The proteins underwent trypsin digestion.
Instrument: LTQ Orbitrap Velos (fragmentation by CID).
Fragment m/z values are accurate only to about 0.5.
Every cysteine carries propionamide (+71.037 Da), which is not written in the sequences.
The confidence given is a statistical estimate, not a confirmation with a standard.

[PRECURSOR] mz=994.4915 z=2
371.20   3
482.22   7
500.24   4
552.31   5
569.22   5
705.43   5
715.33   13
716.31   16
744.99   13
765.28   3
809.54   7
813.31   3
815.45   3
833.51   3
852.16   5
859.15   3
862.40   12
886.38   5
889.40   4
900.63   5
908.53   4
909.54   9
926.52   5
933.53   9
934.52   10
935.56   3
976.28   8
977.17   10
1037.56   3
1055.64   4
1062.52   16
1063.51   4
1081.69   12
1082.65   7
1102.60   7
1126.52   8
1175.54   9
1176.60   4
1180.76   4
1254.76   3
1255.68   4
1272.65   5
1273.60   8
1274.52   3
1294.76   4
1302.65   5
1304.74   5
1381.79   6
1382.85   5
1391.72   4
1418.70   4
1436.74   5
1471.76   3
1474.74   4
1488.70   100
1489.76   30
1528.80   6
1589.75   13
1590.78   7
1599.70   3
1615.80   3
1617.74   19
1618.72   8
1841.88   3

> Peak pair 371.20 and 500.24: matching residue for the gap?
A residue mass of 129.04, that of glutamate (E), matches the observed gap of 129.04.

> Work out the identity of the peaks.
| m/z | ion |
|---|---|
| 552.31 | y4 |
| 715.33 | y5 +Y |
| 862.40 | y6 +F |
| 933.53 | y7 +A |
| 1062.52 | y8 +E |
| 1175.54 | y9 +I |
| 1304.74 | y10 +E |
| 1391.72 | y11 +S |
| 1488.70 | y12 +P |
| 744.99 | y12++ |
| 1617.74 | y13 +E |
| 809.54 | y13++ |
| 859.15 | y14++ +V |
| 909.54 | y15++ +T |
| 371.20 | b4 |
| 500.24 | b5 +E |
| 813.31 | b8 +PSE |
| 926.52 | b9 +I |
| 1055.64 | b10 +E |
| 1126.52 | b11 +A |
| 1273.60 | b12 +F |
| 1436.74 | b13 +Y |
| 1841.88 | b16 +NQY |
| 1471.76 | y12-NH3 |
| 1599.70 | y13-H2O |
| 482.22 | b5-H2O |
| 908.53 | b9-H2O |
| 1037.56 | b10-H2O |
| 1255.68 | b12-H2O |
| 1418.70 | b13-H2O |
| 1063.51 | y8 isotope |
| 1176.60 | y9 isotope |
| 1274.52 | b12 isotope |
| 1489.76 | y12 isotope |
| 1618.72 | y13 isotope |

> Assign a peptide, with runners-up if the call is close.
1. GITVEPSEIEAFYNQYK (confidence 0.90)